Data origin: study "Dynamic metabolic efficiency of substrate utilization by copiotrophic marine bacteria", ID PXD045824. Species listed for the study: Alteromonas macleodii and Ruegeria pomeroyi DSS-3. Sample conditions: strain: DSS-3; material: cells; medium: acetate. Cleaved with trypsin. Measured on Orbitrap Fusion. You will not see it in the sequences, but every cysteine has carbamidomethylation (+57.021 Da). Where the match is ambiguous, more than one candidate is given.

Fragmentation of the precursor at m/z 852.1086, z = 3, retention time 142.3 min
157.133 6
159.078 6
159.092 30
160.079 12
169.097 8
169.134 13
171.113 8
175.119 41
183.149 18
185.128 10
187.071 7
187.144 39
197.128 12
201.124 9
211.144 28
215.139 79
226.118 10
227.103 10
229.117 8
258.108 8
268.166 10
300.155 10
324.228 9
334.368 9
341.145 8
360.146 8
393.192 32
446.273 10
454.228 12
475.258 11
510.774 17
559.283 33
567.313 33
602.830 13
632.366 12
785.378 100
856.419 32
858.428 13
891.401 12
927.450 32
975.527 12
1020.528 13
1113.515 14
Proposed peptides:
  TLLPLIGADLWFTGEAAPEGTPER [90%]
PTMs: none | Formula: C117H180N28O36 | Intensity explained: 74%
Ions assigned:
mz,ion
159.078,internal-TG
159.092,Imm-W
169.097,internal-AP
171.113,internal-IG
175.119,y1
183.149,internal-LP-CO
187.071,internal-AD
187.144,a2
197.128,b2-H2O
201.124,internal-DL-CO
211.144,internal-LP
215.139,b2
227.103,internal-PE
229.117,internal-DL
258.108,internal-GEA
300.155,internal-ADL
324.228,internal-LLP
393.192,y7^2
559.283,y5
567.313,internal-PLIGAD
785.378,y7
856.419,y8
927.450,y9
1113.515,y11